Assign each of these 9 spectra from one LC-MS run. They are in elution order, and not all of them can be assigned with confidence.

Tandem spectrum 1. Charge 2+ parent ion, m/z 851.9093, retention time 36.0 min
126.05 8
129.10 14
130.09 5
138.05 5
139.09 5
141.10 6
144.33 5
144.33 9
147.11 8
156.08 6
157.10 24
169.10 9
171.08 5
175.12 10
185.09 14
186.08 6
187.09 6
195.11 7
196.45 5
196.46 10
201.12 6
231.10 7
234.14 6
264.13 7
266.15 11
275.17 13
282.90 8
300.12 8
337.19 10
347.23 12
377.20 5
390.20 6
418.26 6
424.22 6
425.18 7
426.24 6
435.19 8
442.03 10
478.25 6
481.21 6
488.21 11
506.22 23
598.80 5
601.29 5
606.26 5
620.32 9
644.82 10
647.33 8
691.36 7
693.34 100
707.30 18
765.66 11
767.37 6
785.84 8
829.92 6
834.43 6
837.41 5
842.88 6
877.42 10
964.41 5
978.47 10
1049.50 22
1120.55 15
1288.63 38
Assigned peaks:
ion	m/z
y1-H2O	129.10
y1-NH3	130.09
y1	147.11
b2	231.10
int. PPA	266.15
b3-H2O	300.12
int. PPAA	337.19
y3	377.20
y4	478.25
y6	620.32
y14^2+	644.82
y7	691.36
y15^2+	693.34
y9	877.42
y10	978.47
y11	1049.50
y12	1120.55
y14	1288.63
Peptide call: TESPPAAATADAAATTEK, probability 99%
Matched intensity: 44%

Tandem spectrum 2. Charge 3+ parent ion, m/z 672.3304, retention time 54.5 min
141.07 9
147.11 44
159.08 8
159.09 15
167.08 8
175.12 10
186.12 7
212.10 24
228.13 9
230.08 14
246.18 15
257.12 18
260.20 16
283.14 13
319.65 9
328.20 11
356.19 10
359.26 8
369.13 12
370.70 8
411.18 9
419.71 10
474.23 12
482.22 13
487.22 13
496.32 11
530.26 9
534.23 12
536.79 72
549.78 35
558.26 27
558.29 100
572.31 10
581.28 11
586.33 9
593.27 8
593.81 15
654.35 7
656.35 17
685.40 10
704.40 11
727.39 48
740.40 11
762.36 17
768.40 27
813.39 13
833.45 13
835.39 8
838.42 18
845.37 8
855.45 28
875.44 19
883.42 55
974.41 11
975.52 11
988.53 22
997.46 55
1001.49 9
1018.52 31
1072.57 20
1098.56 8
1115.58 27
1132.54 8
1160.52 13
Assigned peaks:
ion	m/z
y1	147.11
b2	230.08
y2	246.18
b6-NH3^2+	319.65
y3	359.26
int. AC[+57.0215]H	369.13
int. C[+57.0215]HL	411.18
y7-NH3^2+	419.71
int. AC[+57.0215]HL	482.22
b4	487.22
y4	496.32
a5	530.26
b5	558.26
y5	656.35
y6	727.39
a7	740.40
b7	768.40
y7-NH3	838.42
y7	855.45
b8	883.42
b9	997.46
a10	1132.54
b10	1160.52
Peptide call: DNTRAPIDNYQAC[+57.0215]HLVK, probability 99%
Matched intensity: 41%

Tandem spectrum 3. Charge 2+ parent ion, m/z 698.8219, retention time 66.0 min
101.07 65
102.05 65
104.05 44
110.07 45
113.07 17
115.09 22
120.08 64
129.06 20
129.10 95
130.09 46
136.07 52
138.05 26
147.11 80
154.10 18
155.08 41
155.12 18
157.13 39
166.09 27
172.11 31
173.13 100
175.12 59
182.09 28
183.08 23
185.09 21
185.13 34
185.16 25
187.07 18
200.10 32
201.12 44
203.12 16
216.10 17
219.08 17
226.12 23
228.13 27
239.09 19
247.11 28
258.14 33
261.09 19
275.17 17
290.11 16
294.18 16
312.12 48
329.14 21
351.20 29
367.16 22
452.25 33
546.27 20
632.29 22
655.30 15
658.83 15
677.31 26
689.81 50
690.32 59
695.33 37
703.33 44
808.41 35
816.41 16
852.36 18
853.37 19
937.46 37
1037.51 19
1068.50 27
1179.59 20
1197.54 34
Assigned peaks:
ion	m/z
a1	101.07
immonium E	102.05
immonium M	104.05
immonium F	120.08
y1-H2O	129.10
y1-NH3	130.09
y1	147.11
a2	172.11
b2-H2O	182.09
b2-NH3	183.08
b2	200.10
int. LN	228.13
int. EM	261.09
y2	294.18
b3-NH3	312.12
b3	329.14
y3	351.20
y4	452.25
y6-H2O	677.31
precursor-H2O^2+	689.81
precursor-H2O^2+ isotope	690.32
y6	695.33
y7	808.41
y8	937.46
y9	1068.50
y10	1197.54
Peptide call: QAEMELNETGFK, probability 99%
Matched intensity: 51%

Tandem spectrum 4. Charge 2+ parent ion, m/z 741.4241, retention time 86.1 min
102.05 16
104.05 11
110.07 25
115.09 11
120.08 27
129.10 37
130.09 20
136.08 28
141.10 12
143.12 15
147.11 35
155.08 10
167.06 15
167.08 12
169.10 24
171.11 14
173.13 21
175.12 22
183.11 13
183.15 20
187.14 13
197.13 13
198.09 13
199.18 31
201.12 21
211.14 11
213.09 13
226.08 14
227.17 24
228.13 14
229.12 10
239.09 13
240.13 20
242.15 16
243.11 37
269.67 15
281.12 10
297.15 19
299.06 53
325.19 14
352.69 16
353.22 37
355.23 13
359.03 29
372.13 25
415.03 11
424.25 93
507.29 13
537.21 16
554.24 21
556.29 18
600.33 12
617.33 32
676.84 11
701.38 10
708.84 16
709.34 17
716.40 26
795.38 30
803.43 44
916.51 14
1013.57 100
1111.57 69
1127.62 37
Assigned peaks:
ion	m/z
y1	175.12
a2	199.18
b2	227.17
int. NPL	325.19
b3	355.23
y9^2+	507.29
y5	617.33
y6	716.40
y7	803.43
y8	916.51
y9	1013.57
y10	1127.62
Peptide call: ILQNPLSVTVNQR, probability 99%
Matched intensity: 25%

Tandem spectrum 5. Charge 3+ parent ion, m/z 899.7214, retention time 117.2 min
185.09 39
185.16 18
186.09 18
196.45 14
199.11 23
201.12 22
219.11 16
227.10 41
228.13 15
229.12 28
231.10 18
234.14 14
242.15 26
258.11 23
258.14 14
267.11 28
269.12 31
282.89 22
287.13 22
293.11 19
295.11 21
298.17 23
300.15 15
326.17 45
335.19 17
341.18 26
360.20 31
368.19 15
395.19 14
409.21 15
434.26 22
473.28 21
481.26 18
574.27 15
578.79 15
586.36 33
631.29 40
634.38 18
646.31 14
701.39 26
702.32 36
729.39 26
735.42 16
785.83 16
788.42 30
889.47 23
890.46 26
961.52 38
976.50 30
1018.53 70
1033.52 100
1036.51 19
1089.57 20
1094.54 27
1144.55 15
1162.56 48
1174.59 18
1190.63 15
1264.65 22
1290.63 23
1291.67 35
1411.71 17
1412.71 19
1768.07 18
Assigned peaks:
ion	m/z
a2	267.11
b2	295.11
y3	360.20
y4	473.28
y5	586.36
y6	701.39
y7	788.42
y8	889.47
y9	976.50
y10	1033.52
y11-H2O	1144.55
y11	1162.56
y12	1290.63
Peptide call: YMMESSADSYELQEGSTSDLLNAR, probability 90%
Matched intensity: 27%

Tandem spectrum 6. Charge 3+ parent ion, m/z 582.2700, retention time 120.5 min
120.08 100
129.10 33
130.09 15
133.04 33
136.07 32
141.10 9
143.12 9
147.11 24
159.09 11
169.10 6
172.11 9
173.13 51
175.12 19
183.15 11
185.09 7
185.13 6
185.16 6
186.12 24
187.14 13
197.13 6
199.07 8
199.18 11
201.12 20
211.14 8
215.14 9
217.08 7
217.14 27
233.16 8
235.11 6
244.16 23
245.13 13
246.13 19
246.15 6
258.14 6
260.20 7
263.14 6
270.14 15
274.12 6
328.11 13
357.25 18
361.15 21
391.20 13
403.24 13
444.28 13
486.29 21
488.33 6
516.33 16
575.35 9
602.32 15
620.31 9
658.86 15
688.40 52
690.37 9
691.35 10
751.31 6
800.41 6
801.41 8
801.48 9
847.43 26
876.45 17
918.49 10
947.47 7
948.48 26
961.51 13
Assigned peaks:
ion	m/z
b2-NH3^2+	120.08
y1-H2O	129.10
y1-NH3	130.09
y1	147.11
y2	244.16
y3	391.20
b3	403.24
a4	488.33
b4	516.33
y6	751.31
b7	847.43
Peptide call: RVFITDDFNDMM[+15.9949]PK, probability 85%; RVFITDDFNDM[+15.9949]MPK, probability 10%
Matched intensity: 27%

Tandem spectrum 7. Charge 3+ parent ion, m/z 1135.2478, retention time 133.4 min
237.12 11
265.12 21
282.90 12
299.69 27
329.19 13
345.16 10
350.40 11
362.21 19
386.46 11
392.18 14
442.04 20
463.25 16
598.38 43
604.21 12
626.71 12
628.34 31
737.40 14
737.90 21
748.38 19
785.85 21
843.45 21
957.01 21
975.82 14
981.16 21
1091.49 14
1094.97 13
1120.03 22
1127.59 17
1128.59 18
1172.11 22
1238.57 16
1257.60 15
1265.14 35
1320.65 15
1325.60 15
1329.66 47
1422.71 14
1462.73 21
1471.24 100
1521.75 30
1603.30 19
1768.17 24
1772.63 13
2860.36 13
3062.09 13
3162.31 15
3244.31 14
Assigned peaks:
ion	m/z
int. YT-CO	237.12
int. YT	265.12
y5^2+	299.69
y3	329.19
b3	362.21
b4	463.25
y5	598.38
y14^2+	737.40
y14^2+ isotope	737.90
y16^2+	843.45
y18^2+	957.01
y21^2+	1128.59
y22^2+	1172.11
y24^2+	1265.14
y25-H2O^2+	1320.65
y25^2+	1329.66
y27^2+	1422.71
y28-NH3^2+	1462.73
y28^2+	1471.24
y29^2+	1521.75
y30^2+	1603.30
Peptide call: VVYTPSVEGESTELNLPDTATSVTLSDLRPGR, probability 90%
Matched intensity: 57%

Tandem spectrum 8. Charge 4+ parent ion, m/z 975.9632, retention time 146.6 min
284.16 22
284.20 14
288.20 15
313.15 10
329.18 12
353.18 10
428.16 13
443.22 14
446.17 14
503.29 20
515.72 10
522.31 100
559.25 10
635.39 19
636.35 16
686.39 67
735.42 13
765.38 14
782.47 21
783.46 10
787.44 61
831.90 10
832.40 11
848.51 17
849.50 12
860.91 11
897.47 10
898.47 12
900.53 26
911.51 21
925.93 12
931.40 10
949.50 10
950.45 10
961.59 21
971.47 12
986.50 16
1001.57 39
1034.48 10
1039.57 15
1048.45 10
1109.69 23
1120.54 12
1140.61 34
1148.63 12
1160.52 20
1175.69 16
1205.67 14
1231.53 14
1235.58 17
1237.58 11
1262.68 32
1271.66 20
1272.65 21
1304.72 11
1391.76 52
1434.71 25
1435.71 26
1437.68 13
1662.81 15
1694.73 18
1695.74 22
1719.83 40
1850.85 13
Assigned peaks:
ion	m/z
b3-H2O	284.16
y2	288.20
int. TLN	329.18
int. LNTN	443.22
y4	522.31
y5	635.39
y6	782.47
y13^2+	831.90
b8	832.40
y7	911.51
y15^2+	925.93
precursor-H2O^4+	971.47
y8	1039.57
y9	1140.61
y10	1271.66
y10 isotope	1272.65
y11	1434.71
y11 isotope	1435.71
y13	1662.81
y14	1719.83
y15	1850.85
Peptide call: STLQETTAEGM[+15.9949]QTTLNTNLMGPMYMTQEFLPHLR, probability 85%; other, probability 15%
Matched intensity: 38%

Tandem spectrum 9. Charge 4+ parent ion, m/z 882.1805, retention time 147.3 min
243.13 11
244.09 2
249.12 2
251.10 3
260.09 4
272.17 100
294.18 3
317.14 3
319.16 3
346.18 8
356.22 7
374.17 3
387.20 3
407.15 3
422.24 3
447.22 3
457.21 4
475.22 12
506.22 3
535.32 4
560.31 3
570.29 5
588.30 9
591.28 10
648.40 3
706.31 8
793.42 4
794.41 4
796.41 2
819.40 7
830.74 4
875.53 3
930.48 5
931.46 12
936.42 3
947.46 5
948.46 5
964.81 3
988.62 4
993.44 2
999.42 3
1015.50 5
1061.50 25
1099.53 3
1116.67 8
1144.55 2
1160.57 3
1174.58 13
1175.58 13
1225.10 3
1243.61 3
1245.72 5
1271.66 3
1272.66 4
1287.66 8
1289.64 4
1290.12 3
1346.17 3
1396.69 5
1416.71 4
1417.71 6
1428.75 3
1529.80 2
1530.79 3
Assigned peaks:
ion	m/z
b3	317.14
b4	374.17
y7	793.42
y8	930.48
b9-H2O	931.46
y30^3+	1099.53
y11	1271.66
y11 isotope	1272.66
b24-NH3^2+	1290.12
Peptide call: TQSGDFVTLEEGKGDLEEYGVDLLHTVFQNGK, probability 60%; other, probability 40%

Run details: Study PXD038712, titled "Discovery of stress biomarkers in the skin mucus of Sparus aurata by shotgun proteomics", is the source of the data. The sample comes from Sparus aurata. For digestion, trypsin was used. Spectra from Q Exactive.